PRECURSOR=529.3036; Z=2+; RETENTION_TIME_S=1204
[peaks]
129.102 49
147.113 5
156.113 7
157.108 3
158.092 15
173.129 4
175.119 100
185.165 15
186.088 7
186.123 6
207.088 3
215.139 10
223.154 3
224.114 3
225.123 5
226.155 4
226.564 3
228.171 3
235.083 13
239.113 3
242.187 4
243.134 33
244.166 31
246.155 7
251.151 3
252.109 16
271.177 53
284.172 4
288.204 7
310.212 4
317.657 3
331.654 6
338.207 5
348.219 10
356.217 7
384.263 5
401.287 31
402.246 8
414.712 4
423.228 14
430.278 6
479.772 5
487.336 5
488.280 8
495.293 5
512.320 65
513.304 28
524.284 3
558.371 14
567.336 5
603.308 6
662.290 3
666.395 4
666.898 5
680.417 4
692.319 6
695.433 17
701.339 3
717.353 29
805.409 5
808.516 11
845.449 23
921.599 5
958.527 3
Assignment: VLKNDLEAR (high)
PTMs: none | Calculated monoisotopic mass: 1056.5928 Da | Mass error: -0.1 ppm | Explained intensity: 30% | Peptide ends: one end was not made by the enzyme | Residues whose order the peaks leave open: L6-E7
Annotated peaks: 175.119 y1, 246.155 y2, 488.280 y4, 603.308 y5, 717.353 y6, 845.449 y7, 423.228 y7(2+), 958.527 y8, 479.772 y8(2+), 157.108 y1-H2O, 158.092 y1-NH3, 414.712 y7-NH3(2+), 666.395 b6-NH3, 185.165 a2

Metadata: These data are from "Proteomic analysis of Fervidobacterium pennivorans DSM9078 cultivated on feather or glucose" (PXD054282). Species: Fervidobacterium pennivorans DSM 9078. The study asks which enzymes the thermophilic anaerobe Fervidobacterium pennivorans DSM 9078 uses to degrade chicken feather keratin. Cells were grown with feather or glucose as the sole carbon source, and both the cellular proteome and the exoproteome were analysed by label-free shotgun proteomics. Sample details: strain: DSM 9078; genome: CP003260. Proteins were digested with trypsin. The peptides were measured on Orbitrap Exploris 480.